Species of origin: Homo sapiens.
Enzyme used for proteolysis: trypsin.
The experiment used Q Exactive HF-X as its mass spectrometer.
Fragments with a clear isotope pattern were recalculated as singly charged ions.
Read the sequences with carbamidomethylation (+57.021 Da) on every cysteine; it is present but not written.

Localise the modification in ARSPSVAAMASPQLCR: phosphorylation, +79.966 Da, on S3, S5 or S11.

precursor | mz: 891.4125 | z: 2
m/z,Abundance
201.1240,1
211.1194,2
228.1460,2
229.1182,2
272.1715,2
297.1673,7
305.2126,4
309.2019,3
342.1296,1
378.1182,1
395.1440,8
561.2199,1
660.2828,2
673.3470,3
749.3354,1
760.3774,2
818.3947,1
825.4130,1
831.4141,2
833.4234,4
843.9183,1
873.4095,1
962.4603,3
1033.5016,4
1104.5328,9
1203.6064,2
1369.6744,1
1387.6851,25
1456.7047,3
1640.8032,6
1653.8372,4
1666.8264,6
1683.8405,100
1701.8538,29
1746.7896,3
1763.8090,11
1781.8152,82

The site of modification is S3; the peptide is ARS[Phospho]PSVAAMASPQLCR. Checked against b3 at 395.1440 and y13 at 1387.6851: S3 fits, no fit for S5. b3 at 395.1440, y10 at 1104.5328 and y13 at 1387.6851 will fit S3 but will not fit S11.

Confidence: 0.99
Peak labels: [(673.3470, "y5"), (760.3774, "y6"), (831.4141, "y7"), (962.4603, "y8"), (1033.5016, "y9"), (1104.5328, "y10"), (1203.6064, "y11"), (1387.6851, "y13"), (228.1460, "b2"), (395.1440, "b3"), (749.3354, "b7"), (1369.6744, "y13-H2O"), (1456.7047, "y14-H3PO4"), (211.1194, "b2-NH3"), (297.1673, "b3-H3PO4"), (378.1182, "b3-NH3"), (561.2199, "b5-H2O"), (660.2828, "b6-H2O"), (1781.8152, "parent")]